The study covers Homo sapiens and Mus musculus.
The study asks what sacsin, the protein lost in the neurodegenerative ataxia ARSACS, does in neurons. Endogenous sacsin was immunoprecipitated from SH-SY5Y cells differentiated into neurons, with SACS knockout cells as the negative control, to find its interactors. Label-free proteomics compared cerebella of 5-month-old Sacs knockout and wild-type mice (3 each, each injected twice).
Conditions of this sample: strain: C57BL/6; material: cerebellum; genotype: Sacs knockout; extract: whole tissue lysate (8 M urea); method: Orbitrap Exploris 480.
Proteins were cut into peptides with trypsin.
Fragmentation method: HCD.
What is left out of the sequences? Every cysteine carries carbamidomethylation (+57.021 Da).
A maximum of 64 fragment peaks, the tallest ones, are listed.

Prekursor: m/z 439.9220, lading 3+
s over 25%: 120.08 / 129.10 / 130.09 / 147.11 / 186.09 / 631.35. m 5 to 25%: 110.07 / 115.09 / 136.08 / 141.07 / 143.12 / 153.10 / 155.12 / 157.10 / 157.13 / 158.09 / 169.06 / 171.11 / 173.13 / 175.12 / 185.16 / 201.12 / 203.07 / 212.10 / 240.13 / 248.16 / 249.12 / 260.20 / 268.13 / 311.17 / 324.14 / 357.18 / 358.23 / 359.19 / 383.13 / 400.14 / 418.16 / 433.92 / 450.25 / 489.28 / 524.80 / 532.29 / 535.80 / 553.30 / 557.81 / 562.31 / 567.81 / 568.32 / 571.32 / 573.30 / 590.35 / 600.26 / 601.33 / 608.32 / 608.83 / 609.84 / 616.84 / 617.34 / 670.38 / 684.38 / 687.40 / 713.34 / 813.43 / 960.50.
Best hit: VLRFDPTQLTK (confidence 0.99)
PTMs: none; Formula: C60H100N16O17; Matched intensity: 40%; Backbone bonds with an ion: 6 of 10; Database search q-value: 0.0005; Precursor neutral mass: 1316.744 Da; Order not shown by the fragments: R3-D5, T7-L9
Identified fragments: imm. F (120.08), y1-H2O (129.10), y1-NH3 (130.09), y1 (147.11), a2 (185.16), y2 (248.16), precursor-H2O+++ (433.92), internal LRFD (532.29), b9++ (535.80), y9++ (553.30), y5 (590.35), y10-NH3++ (601.33), y10++ (609.84), b5 (631.35), y6-NH3 (670.38), y6 (687.40)